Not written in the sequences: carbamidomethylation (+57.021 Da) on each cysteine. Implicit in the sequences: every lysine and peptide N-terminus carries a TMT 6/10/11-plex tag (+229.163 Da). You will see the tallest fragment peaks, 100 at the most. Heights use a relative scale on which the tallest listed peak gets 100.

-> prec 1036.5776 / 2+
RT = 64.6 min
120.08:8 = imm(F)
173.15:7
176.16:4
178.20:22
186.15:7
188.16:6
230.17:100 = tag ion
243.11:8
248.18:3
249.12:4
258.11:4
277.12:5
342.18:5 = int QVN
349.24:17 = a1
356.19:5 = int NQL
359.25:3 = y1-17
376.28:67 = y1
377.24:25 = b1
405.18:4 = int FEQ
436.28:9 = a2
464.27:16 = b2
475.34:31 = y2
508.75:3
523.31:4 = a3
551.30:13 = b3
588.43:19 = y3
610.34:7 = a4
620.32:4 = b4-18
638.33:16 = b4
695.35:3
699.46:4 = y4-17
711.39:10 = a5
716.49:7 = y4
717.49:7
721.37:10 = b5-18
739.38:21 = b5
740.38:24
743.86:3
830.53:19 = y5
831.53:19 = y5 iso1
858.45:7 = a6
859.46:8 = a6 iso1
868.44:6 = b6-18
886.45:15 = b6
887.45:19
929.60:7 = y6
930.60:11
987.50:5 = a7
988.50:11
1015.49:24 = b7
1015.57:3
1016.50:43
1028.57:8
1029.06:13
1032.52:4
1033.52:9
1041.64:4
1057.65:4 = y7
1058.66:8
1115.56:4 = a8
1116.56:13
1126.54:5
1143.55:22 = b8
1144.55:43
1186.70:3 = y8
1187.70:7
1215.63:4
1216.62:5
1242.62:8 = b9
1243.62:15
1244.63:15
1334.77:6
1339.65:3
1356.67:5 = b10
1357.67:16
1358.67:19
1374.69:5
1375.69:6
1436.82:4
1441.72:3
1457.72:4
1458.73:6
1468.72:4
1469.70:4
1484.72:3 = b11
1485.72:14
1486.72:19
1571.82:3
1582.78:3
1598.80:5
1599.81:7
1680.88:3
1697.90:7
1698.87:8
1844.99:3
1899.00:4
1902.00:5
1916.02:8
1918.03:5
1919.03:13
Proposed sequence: FSSSTFEQVNQLVK (99%)
Modified residues: only the fixed ones
Theoretical neutral mass: 2071.1356 Da
Intensity explained: 51%
Bond coverage: 13 of 13
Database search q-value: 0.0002
Protein's organism: Mus musculus
Residues the ladder does not order: none

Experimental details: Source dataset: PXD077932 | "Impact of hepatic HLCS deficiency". Sampled organism(s): Mus musculus. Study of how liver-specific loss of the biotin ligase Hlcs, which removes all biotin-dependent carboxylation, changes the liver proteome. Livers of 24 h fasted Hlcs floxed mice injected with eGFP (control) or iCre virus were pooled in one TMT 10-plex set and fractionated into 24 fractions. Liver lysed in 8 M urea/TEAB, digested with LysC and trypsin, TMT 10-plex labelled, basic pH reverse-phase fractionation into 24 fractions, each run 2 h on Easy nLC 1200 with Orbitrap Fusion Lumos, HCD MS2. Conditions of this sample: run type: fraction series; material: liver; genotype: Hlcs floxed; time: 24 h fasted; tmt mix: eGFP-injected control and iCre-injected Hlcs liver knockout; fraction: 11. The peptides come from proteins digested with trypsin. Fragmentation: HCD; instrument: Orbitrap Fusion Lumos.